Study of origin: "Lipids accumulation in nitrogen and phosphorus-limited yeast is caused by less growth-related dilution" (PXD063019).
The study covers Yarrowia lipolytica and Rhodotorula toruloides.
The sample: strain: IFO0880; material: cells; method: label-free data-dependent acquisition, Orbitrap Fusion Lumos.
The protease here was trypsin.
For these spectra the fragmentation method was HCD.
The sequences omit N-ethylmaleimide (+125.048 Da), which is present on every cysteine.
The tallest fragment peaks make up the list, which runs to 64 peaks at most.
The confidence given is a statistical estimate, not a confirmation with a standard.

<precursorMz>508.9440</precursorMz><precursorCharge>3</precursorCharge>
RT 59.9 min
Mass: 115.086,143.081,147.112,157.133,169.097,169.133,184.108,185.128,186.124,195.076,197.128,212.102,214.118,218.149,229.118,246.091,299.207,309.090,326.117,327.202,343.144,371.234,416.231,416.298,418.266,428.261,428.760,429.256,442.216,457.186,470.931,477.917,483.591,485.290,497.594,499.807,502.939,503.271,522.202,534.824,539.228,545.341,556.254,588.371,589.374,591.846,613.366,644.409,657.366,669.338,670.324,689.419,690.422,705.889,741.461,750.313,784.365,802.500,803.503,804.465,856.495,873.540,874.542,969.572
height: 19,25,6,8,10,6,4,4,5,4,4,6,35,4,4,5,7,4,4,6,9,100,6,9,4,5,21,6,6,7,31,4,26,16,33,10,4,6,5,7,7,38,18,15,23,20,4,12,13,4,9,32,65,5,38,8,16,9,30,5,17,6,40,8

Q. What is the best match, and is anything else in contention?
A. NPMNVLDPVELRK (99%)

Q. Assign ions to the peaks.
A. [(147.112, "y1 +K"), (416.298, "y3 +LR"), (545.341, "y4 +E"), (644.409, "y5 +V"), (741.461, "y6 +P"), (371.234, "y6(2+)"), (856.495, "y7 +D"), (969.572, "y8 +L"), (485.290, "y8(2+)"), (534.824, "y9(2+) +V"), (591.846, "y10(2+) +N"), (657.366, "y11(2+) +M"), (705.889, "y12(2+) +P"), (470.931, "y12(3+)"), (212.102, "b2 +NP"), (343.144, "b3 +M"), (457.186, "b4 +N"), (556.254, "b5 +V"), (669.338, "b6 +L"), (784.365, "b7 +D"), (195.076, "b2-17"), (326.117, "b3-17"), (539.228, "b5-17"), (184.108, "a2"), (502.939, "precursor-18(3+)"), (503.271, "precursor-17(3+)"), (169.133, "internal PV-28"), (186.124, "internal NV-28"), (197.128, "internal PV"), (214.118, "internal NV"), (229.118, "internal LD"), (246.091, "internal MN"), (327.202, "internal NVL"), (670.324, "internal PMNVLD")]